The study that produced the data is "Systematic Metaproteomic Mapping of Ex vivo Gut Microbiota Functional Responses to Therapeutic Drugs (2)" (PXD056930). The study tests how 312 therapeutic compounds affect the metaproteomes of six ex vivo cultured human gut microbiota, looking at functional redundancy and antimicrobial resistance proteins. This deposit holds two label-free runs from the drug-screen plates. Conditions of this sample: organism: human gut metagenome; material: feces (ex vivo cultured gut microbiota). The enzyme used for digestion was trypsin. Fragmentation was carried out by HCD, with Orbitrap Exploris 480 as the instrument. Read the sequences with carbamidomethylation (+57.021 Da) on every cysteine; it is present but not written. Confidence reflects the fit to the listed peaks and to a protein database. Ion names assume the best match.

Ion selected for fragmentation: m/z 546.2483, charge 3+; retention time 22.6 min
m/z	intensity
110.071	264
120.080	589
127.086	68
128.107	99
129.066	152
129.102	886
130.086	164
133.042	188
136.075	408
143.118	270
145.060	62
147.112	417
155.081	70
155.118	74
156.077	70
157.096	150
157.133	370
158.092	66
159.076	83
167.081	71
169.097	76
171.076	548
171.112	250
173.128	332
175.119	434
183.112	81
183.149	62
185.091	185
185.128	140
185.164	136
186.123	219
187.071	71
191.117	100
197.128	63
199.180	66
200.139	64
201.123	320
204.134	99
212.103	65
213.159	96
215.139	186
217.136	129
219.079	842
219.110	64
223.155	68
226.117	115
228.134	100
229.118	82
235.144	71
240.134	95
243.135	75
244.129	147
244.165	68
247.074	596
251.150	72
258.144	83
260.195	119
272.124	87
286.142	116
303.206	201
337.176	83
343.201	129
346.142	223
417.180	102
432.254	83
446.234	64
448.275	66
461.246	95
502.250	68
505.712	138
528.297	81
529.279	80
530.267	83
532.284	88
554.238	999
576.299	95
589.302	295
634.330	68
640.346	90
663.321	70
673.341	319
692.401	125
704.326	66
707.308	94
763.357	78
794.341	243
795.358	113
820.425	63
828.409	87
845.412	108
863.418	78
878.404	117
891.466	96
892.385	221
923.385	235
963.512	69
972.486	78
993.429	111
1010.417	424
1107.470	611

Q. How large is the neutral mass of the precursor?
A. In daltons, 1635.723, from (m/z − 1.00728) × 3.

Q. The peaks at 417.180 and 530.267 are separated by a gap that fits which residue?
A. The distance between the peaks is 113.087, which fits the residue mass of leucine or isoleucine (L/I), 113.084.

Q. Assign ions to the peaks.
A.
* 175.12 = y1 +R
* 432.25 = y3 +EK
* 707.31 = y5 +CD
* 794.34 = y6 +S
* 923.39 = y7 +E
* 1010.42 = y8 +S
* 505.71 = y8²⁺
* 1107.47 = y9 +P
* 554.24 = y9²⁺
* 247.07 = b2 +DM
* 346.14 = b3 +V
* 417.18 = b4 +A
* 530.27 = b5 +I
* 158.09 = y1-NH3
* 219.08 = a2
* 133.04 = imm C(cam)

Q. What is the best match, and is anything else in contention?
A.
1. DMVAIPSESCDEKR	99%